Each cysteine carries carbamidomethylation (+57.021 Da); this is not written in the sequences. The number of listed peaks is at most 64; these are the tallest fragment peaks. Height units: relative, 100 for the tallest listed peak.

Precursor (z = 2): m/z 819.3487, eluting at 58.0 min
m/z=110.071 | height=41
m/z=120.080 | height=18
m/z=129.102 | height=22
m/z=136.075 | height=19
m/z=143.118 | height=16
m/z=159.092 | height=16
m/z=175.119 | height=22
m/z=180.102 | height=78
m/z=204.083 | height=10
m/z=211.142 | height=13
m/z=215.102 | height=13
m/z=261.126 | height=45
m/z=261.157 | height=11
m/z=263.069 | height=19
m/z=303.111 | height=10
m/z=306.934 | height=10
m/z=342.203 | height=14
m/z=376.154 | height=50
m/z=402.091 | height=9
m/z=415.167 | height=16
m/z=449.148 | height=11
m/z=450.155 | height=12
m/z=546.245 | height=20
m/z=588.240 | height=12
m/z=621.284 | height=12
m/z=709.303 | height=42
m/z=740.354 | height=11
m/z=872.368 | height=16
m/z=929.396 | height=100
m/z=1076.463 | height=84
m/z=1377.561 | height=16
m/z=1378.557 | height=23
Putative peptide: IM[Oxidation]DWFGYYGGPCR
Est. probability: 99%
Molecular formula: C75H100N18O20S2
Mass error: +1.6 ppm
Backbone bonds with an ion: 7 of 12
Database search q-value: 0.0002
Measured neutral mass: 1636.683 Da
Labelled peaks:
imm(F): 120.080
imm(Y): 136.075
imm(W): 159.092
y1: 175.119
b2: 261.126
internal-M[Oxidation]D: 263.069
b3: 376.154
internal-M[Oxidation]DW: 449.148
y5: 546.245
b5: 709.303
y7: 872.368
y9: 1076.463
y11: 1377.561
y11 isotope: 1378.557

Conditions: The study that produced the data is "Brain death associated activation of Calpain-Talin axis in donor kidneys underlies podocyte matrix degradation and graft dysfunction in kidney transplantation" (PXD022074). Source organism: Homo sapiens. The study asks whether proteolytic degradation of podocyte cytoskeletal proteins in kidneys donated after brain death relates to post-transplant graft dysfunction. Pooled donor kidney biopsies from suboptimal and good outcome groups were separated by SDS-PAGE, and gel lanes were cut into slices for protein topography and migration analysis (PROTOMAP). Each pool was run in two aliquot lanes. Sample conditions: run type: fraction series; material: kidney cortex biopsy, pooled; fraction: gel slice 16. The proteins had been digested by trypsin. MS instrument: Q Exactive HF.